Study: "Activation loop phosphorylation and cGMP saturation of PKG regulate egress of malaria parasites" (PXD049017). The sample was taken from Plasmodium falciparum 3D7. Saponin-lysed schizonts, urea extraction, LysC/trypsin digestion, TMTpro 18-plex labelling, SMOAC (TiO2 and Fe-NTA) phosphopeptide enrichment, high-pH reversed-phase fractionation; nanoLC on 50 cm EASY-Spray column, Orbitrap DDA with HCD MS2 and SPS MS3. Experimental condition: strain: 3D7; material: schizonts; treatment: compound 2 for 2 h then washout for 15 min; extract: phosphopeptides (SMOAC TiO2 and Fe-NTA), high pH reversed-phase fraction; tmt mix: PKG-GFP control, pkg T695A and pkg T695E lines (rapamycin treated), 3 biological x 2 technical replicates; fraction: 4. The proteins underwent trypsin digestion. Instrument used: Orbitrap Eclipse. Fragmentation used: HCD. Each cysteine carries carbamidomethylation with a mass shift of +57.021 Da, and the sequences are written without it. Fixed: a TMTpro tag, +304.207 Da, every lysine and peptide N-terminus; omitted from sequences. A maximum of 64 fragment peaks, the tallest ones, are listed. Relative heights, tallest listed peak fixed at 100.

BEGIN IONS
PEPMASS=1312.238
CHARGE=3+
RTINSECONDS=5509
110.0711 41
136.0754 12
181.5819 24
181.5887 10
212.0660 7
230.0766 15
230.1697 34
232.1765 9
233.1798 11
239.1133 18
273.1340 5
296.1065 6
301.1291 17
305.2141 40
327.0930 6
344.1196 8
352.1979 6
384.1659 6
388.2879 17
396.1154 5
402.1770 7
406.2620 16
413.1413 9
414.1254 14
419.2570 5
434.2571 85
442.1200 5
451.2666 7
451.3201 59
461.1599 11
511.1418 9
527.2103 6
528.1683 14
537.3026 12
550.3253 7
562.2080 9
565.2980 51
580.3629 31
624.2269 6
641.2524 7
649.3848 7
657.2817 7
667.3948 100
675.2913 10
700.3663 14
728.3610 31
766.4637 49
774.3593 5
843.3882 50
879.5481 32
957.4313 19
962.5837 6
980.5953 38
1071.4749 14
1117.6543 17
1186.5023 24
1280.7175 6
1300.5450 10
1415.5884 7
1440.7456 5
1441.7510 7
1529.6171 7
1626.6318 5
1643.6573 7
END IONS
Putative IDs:
  EMYDNNDNNDNINS(ph)NDDICYHTLVSEK: firm, 99%
Modifications: phosphorylation on S14; Calculated monoisotopic mass: 3933.6956 Da; Cleavages seen: 19 of 26; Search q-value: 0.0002; Source protein: Trs120/TRAPPC9 first Ig-like domain-containing protein (PF3D7_0719900, Q8IBQ3); Protein positions: 2433-2459; Precursor neutral mass: 3933.692 Da; Stretches of unproven order: N9-D10, I12-I18
Explained peaks:
667.3948,y3
434.2571,b1
451.3201,y1
565.2980,b2
843.3882,b4
766.4637,y4
110.0711,imm. H
305.2141,whole tag
980.5953,y6
879.5481,y5
728.3610,b3
580.3629,y2
1186.5023,b7
957.4313,b5
239.1133,internal HT
1117.6543,y7
301.1291,internal YH
406.2620,a1
230.0766,internal DN
1071.4749,b6
700.3663,a3
537.3026,a2
136.0754,imm. Y
461.1599,internal CYH
1300.5450,b8
562.2080,internal CYHT
344.1196,internal DNN
451.2666,internal HTLV
1529.6171,b10
649.3848,y3-H2O
550.3253,y7-H2O++
1643.6573,b11
402.1770,internal YHT
1441.7510,y9 isotope
1280.7175,y8
962.5837,y6-H2O
384.1659,internal YHT-H2O
352.1979,internal HTL
1440.7456,y9
273.1340,internal YH-CO
1626.6318,b11-NH3